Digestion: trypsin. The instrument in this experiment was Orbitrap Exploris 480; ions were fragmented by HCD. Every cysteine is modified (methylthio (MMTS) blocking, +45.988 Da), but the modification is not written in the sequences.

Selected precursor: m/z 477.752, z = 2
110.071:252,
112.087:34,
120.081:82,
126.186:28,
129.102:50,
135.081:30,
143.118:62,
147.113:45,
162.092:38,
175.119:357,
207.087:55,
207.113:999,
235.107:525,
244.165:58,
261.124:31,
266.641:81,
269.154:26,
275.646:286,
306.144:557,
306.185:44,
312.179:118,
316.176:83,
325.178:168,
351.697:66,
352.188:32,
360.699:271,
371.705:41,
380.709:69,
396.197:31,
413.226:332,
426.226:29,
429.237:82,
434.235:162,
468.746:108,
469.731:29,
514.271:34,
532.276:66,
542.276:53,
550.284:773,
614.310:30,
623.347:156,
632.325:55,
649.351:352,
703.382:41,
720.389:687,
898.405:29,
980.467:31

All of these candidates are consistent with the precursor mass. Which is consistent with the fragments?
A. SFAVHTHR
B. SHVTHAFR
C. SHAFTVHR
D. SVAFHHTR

SFAVHTHR, candidate A.

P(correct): 0.99
Annotated peaks: {"207.113": "a2+", "550.284": "y4+", "720.389": "y6+", "306.144": "b3+", "235.107": "b2+", "175.119": "y1+", "649.351": "y5+", "413.226": "y3+", "275.646": "y4++", "360.699": "y6++", "110.071": "imm(H)", "325.178": "y5++", "434.235": "y7++", "312.179": "y2+", "468.746": "precursor-H2O++", "316.176": "y5-H2O++", "120.081": "imm(F)", "266.641": "y4-H2O++", "351.697": "y6-H2O++", "532.276": "y4-H2O+", "632.325": "y5-NH3+", "542.276": "b5+", "112.087": "imm(R-NH3)", "352.188": "y6-NH3++", "396.197": "y3-NH3+"}